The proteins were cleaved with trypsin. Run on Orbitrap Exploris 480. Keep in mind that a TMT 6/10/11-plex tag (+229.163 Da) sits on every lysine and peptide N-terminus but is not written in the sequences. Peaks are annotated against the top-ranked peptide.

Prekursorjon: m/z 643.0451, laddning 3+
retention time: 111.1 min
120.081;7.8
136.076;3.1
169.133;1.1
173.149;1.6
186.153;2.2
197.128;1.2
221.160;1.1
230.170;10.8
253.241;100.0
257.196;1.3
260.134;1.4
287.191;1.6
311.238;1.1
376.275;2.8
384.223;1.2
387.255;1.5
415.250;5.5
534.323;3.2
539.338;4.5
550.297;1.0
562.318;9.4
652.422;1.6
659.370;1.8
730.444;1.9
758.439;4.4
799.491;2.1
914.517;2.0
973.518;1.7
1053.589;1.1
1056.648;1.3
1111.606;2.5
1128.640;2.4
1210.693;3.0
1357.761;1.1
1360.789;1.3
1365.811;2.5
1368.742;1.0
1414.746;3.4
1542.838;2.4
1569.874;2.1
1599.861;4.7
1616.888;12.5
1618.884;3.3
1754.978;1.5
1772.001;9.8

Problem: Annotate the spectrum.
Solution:
120.08 imm(F)
136.08 imm(Y)
230.17 intact tag
287.19 b1
376.28 y1
387.26 a2
415.25 b2
534.32 a3
539.34 y2
562.32 b3
652.42 y3
659.37 b4
730.44 a5
758.44 b5
799.49 y4
914.52 y5
1053.59 y6-NH3
1111.61 b8-NH3
1128.64 b8
1365.81 y9

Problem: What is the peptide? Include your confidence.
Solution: GQFPVVRDFLYK
Estimated confidence: high, 99%

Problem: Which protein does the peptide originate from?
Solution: Collagen alpha-3(VI) chain (COL6A3, P12111), residues 850 to 861.

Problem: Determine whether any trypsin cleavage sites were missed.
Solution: Yes, 1: after R7.

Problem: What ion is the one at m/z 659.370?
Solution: Ion b4 is the peak at m/z 659.370: the first 4 residues (GQFP), charge 1+.

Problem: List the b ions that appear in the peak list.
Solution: b1, b2, b3, b4, b5 and b8.